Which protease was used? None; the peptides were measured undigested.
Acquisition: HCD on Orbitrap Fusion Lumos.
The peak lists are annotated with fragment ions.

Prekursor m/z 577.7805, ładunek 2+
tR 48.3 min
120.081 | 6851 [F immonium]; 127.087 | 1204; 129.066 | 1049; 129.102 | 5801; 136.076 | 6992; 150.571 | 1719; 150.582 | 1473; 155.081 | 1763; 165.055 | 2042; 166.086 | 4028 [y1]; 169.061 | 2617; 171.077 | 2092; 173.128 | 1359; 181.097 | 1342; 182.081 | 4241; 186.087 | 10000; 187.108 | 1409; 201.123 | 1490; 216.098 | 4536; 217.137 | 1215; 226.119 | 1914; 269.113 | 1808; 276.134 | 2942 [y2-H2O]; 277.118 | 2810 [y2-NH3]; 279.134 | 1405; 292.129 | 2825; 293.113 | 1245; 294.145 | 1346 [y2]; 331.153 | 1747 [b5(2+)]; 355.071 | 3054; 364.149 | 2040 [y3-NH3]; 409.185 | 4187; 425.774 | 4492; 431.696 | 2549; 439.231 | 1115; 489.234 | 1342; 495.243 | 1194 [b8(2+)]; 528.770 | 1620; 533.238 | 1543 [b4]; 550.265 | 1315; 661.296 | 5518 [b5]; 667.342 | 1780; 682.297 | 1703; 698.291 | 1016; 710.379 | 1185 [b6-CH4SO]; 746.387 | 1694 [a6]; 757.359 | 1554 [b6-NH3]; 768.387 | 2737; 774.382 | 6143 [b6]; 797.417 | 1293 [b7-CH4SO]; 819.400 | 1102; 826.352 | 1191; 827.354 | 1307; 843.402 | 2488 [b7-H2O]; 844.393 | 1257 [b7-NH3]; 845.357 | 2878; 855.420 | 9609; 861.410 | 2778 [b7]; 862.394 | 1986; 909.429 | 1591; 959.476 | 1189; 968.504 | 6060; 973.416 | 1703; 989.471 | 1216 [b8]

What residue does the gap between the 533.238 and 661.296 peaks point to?
The step is 128.058; glutamine (Q) has residue mass 128.059 and matches it.

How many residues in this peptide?
Length: 9 residues.

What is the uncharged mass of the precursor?
In daltons, 1153.546, from (m/z − 1.00728) × 2.

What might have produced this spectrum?
KQM[Oxidation]EQISQF
Posterior probability: 0.99
Lower-ranked matches: none